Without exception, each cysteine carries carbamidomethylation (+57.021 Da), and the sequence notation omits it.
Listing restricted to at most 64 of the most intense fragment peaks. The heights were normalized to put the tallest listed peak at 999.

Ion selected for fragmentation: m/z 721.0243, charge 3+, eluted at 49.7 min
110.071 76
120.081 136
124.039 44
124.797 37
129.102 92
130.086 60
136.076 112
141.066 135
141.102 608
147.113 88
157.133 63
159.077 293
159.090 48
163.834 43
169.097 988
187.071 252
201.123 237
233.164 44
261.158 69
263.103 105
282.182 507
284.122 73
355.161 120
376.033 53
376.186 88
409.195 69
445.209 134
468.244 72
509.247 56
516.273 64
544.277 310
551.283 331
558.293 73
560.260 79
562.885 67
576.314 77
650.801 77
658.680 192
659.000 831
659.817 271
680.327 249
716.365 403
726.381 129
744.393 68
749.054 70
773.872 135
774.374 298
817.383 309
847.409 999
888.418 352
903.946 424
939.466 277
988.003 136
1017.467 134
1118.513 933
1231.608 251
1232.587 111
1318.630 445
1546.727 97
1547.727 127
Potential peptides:
- GEPAIFN[+0.9840]LSITEAHESGPYK (0.90)
Chemical formula: C97H145N23O33 | Error: +6.3 ppm | Bond coverage: 15 of 19 | Taxon: Homo sapiens | Observed mass: 2160.051 Da
Peaks accounted for:
147.11: y1
551.28: y5
680.33: y6
817.38: y7
409.20: y7(2+)
888.42: y8
1017.47: y9
1118.51: y10
1231.61: y11
1318.63: y12
659.82: y12(2+)
716.37: y13(2+)
1546.73: y14
773.87: y14(2+)
847.41: y15(2+)
903.95: y16(2+)
939.47: y17(2+)
988.00: y18(2+)
659.00: y18(3+)
187.07: b2
284.12: b3
355.16: b4
468.24: b5
129.10: y1-H2O
130.09: y1-NH3
159.08: a2
141.10: int PA-CO
169.10: int PA
201.12: int LS
233.16: int IF-CO
261.16: int IF
263.10: int FN[+0.9840]
282.18: int PAI
376.19: int IFN[+0.9840]
544.28: int PAIFN[+0.9840]
110.07: imm H
120.08: imm F
136.08: imm Y
1547.73: y14 13C

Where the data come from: Organism: Homo sapiens. Proteins were cut into peptides with trypsin. Frag. method: HCD.